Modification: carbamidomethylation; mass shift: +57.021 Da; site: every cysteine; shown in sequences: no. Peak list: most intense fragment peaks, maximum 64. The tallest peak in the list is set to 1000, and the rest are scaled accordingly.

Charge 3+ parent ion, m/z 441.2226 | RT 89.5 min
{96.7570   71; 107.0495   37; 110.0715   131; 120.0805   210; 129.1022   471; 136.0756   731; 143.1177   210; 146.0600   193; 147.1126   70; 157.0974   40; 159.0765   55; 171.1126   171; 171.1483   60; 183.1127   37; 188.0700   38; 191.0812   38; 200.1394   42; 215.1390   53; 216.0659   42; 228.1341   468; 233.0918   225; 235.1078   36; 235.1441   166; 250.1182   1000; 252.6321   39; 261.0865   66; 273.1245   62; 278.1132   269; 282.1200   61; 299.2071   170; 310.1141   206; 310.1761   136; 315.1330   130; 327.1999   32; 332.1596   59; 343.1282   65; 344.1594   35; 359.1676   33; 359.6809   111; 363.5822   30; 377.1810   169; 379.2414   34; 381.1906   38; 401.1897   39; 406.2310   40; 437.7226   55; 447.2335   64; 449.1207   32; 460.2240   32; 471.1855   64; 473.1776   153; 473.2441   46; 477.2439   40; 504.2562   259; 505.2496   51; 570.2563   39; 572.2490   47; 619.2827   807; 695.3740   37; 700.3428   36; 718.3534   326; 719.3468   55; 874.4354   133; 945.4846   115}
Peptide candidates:
1) NYVAGVVN[+0.9840]GHYK, high
Precursor mass error: -0.2 ppm
Explained intensity: 73%
Cleavages seen: 10 of 11
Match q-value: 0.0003
Source protein: Lipoxygenase domain-containing protein (TRIADDRAFT_63720, B3RR87)
Order taken from the database: N1-Y2
Marked peaks:
110.0715 → Imm-H
129.1022 → y1-H2O
136.0756 → Imm-Y
143.1177 → internal VA-CO
147.1126 → y1
157.0974 → internal GV
171.1126 → internal VA
228.1341 → internal VAG
250.1182 → a2
252.6321 → y4++
261.0865 → b2-NH3
278.1132 → b2
310.1141 → internal N[+0.9840]GH
310.1761 → y2
327.1999 → internal VAGV
359.1676 → b3-H2O
359.6809 → y6++
377.1810 → b3
437.7226 → y8++
447.2335 → y3
473.1776 → internal N[+0.9840]GHY
473.2441 → y9++
477.2439 → a5
504.2562 → y4
505.2496 → b5
619.2827 → y5
718.3534 → y6
874.4354 → y8
945.4846 → y9

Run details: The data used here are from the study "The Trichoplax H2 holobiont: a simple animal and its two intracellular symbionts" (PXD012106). Sample species: Trichoplax sp. H2. Metaproteomics of whole Trichoplax H2 animals hosting two intracellular bacterial symbionts. Pooled samples of 10 or 30 individuals were analysed to characterise symbiont physiology. No experimental contrast between conditions is designed. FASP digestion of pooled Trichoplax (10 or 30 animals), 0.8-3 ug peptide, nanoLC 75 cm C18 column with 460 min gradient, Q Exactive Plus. The sample: material: whole animals. Digested with trypsin. MS2 fragmentation method: HCD.